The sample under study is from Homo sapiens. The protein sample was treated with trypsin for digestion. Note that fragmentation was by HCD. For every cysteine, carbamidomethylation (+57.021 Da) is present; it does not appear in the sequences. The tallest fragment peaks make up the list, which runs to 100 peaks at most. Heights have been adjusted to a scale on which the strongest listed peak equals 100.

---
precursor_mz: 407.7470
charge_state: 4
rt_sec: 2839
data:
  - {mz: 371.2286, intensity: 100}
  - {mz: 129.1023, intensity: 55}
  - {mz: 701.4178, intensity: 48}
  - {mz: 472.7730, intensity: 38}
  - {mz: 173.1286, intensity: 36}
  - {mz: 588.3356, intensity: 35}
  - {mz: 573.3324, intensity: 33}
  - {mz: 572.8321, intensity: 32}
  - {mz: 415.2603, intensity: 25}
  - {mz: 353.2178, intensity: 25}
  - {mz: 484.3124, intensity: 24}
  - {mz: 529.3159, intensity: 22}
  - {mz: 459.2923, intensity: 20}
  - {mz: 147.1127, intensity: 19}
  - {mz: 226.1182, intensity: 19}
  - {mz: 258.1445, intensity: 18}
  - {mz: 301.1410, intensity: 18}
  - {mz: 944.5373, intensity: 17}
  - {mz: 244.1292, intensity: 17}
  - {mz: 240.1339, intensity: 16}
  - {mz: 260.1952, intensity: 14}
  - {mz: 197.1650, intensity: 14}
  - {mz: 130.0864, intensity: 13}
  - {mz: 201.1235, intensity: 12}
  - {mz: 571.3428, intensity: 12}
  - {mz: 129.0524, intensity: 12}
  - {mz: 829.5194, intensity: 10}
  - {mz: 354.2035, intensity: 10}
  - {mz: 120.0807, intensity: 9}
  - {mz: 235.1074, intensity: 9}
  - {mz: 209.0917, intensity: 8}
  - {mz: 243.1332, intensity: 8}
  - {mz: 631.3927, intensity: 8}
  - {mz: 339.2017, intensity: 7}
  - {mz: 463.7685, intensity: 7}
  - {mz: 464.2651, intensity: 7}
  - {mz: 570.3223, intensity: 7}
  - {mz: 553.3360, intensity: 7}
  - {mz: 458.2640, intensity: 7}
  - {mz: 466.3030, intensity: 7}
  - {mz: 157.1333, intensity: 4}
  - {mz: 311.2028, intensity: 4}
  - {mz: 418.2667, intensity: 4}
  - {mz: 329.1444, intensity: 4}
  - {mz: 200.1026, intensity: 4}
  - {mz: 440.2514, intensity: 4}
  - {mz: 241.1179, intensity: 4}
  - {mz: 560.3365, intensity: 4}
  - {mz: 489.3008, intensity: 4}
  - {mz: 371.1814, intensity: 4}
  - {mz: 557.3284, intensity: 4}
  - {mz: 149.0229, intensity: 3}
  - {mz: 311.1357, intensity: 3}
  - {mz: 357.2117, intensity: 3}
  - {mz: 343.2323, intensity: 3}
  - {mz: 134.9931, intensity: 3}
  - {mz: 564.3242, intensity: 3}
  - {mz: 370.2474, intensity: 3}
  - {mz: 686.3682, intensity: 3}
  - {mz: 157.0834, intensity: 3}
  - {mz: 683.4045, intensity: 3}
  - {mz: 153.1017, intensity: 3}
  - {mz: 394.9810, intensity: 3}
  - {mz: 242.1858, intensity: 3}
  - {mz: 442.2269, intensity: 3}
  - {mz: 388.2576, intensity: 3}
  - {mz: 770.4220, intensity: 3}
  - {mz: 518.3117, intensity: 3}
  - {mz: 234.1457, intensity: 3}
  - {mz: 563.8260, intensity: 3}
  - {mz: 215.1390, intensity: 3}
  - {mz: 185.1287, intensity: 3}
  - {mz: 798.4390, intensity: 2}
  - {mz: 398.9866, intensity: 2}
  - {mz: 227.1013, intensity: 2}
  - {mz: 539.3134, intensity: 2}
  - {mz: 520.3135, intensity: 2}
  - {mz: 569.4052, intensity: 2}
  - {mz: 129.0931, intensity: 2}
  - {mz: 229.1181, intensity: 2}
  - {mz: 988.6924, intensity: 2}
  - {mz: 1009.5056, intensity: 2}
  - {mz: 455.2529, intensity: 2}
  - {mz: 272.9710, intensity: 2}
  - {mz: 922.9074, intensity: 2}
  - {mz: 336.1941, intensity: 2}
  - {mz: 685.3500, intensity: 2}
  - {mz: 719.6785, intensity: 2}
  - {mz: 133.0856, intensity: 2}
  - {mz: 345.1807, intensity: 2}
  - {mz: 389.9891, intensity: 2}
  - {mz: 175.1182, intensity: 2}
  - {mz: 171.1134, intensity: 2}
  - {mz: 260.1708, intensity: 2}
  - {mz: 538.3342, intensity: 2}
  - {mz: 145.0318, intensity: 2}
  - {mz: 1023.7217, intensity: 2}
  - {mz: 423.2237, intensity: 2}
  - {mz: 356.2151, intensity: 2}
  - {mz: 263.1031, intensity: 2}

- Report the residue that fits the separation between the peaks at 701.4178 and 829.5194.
  The match is lysine (K): gap 128.1016, residue mass 128.0950.

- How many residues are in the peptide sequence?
  Number of residues: 14.

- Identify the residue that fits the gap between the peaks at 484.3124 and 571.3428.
  The gap is 87.0304, which matches serine (S), residue mass 87.0320.

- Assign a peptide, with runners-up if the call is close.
  1. KEILSLDKLEAQLK [99%]

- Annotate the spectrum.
  - 147.11: y1
- 260.20: y2
- 388.26: y3
- 459.29: y4
- 588.34: y5
- 701.42: y6
- 829.52: y7
- 415.26: y7²⁺
- 944.54: y8
- 472.77: y8²⁺
- 529.32: y9²⁺
- 572.83: y10²⁺
- 258.14: b2
- 371.23: b3
- 484.31: b4
- 571.34: b5
- 129.10: y1-H2O
- 130.09: y1-NH3
- 242.19: y2-H2O
- 370.25: y3-H2O
- 570.32: y5-H2O
- 683.40: y6-H2O
- 463.77: y8-H2O²⁺
- 464.27: y8-NH3²⁺
- 520.31: y9-H2O²⁺
- 563.83: y10-H2O²⁺
- 564.32: y10-NH3²⁺
- 240.13: b2-H2O
- 241.12: b2-NH3
- 354.20: b3-NH3
- 466.30: b4-H2O
- 234.15: b4-NH3²⁺
- 553.34: b5-H2O
- 343.23: a3
- 173.13: internal LS-CO
- 200.10: internal AQ
- 201.12: internal LS
- 215.14: internal EI-CO
- 229.12: internal LD
- 243.13: internal EI
- 244.13: internal DK
- 311.14: internal EAQ-H2O
- 329.14: internal EAQ
- 356.22: internal EIL
- 357.21: internal LDK
- 442.23: internal LEAQ
- 573.33: y10²⁺ M+1

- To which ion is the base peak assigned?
  It is b3 at m/z 371.2286: the first 3 residues (KEI), charge 1+.